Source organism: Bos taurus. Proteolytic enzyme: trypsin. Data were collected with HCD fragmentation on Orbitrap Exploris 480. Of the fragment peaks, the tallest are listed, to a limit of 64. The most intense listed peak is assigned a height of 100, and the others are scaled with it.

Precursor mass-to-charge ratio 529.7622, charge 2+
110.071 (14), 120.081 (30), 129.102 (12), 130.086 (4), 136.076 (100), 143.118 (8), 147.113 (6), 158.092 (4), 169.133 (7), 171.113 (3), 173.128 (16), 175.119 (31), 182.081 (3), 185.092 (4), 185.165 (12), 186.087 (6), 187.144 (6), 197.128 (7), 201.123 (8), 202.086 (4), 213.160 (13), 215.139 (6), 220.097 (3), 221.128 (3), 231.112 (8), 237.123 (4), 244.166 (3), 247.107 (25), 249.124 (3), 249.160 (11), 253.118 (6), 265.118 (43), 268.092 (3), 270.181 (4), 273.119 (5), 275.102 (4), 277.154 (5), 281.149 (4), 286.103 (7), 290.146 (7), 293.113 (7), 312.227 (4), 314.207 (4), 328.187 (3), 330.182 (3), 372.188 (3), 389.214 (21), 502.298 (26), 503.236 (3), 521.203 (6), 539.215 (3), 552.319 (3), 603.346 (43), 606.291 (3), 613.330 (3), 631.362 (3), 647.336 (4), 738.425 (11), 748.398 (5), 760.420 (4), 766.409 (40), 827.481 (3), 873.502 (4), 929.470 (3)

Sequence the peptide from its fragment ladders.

A neutral mass of 1057.510 Da follows from the precursor at m/z 529.7622 with charge 2+.

y ions read from the C-terminal end; the starting point is water plus a proton (19.018):
y1 175.119: +156.101 = R
y2 290.146: +115.027 = D
y3 389.214: +99.068 = V
y4 502.298: +113.084 = L/I
y5 603.346: +101.048 = T
y6 766.409: +163.063 = Y
y7 929.470: +163.061 = Y
Interval from the last y ion to the full peptide (MH+): 129.05 = E

Calculated mass 1057.508 Da; matched peptide EYYTLVDR. Telling L from I takes more than these masses.

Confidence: firm
Identified fragments:
136.076	imm Y
158.092	y1-NH3
175.119	y1
185.165	internal-LV-CO
187.144	internal-TL-CO
197.128	internal-TL-H2O
213.160	internal-LV
215.139	internal-TL
265.118	a2
273.119	y2-NH3
275.102	b2-H2O
290.146	y2
293.113	b2
314.207	internal-TLV
328.187	internal-LVD
372.188	y3-NH3
389.214	y3
502.298	y4
539.215	b4-H2O
603.346	y5
748.398	y6-H2O
766.409	y6
929.470	y7